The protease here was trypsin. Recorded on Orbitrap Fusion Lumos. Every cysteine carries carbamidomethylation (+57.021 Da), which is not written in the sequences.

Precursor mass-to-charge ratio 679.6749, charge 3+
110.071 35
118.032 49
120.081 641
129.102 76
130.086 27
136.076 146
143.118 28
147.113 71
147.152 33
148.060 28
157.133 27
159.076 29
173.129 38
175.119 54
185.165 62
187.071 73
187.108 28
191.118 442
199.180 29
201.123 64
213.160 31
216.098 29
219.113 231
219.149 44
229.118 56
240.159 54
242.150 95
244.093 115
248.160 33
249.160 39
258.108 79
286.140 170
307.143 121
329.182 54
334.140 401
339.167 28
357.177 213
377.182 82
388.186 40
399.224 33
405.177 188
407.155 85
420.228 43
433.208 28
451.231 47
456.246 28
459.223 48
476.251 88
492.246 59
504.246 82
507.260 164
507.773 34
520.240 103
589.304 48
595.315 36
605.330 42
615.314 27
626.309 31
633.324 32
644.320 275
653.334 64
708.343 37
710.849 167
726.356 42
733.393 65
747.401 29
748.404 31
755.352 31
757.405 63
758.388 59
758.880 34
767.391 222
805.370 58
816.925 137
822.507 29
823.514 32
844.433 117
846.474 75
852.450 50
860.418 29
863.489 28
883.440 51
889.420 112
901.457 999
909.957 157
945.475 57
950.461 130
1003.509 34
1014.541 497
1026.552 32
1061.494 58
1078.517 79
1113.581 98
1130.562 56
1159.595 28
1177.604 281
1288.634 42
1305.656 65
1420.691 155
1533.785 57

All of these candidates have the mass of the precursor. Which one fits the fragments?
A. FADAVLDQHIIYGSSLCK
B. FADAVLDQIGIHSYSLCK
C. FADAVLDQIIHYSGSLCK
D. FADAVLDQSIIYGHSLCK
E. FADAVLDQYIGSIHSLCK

Which one? E, FADAVLDQYIGSIHSLCK. Ion matches (b and y): 21 for A, 21 for B, 21 for C, 22 for D and 28 for E.

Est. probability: 99%
Interpreted peaks: y8 901.457; imm F 120.081; y9 1014.541; a2 191.118; b3 334.140; y10 1177.604; y5 644.320; b2 219.113; y13++ 767.391; internal-LDQ 357.177; b4 405.177; internal-DAV 286.140; y12++ 710.849; y4 507.260; y16++ 909.957; y12 1420.691; imm Y 136.076; y14++ 816.925; y2 307.143; y7 844.433; internal-DQ 244.093; internal-LDQY 520.240; a5 476.251; internal-DQY 407.155; a4 377.182; b5 504.246; internal-ADA 258.108; y1-H2O 129.102; internal-AD 187.071; y1 147.113; y11 1305.656; y11++ 653.334; internal-SI 201.123; y6 757.405; internal-VL-CO 185.165; y13-H2O++ 758.388; y13 1533.785; y17++ 945.475; internal-LD 229.118; y8-H2O 883.440; y15++ 852.450; y10++ 589.304; y8++ 451.231; y3 420.228; y11-NH3 1288.634; internal-SI-CO 173.129; imm H 110.071; y13-NH3++ 758.880; y9++ 507.773; internal-DAVL 399.224; y5-H2O 626.309; internal-VL 213.160; internal-AD-CO 159.076; internal-DQ-CO 216.098; b8 860.418; internal-VLDQ 456.246; y10-H2O 1159.595; y1-NH3 130.086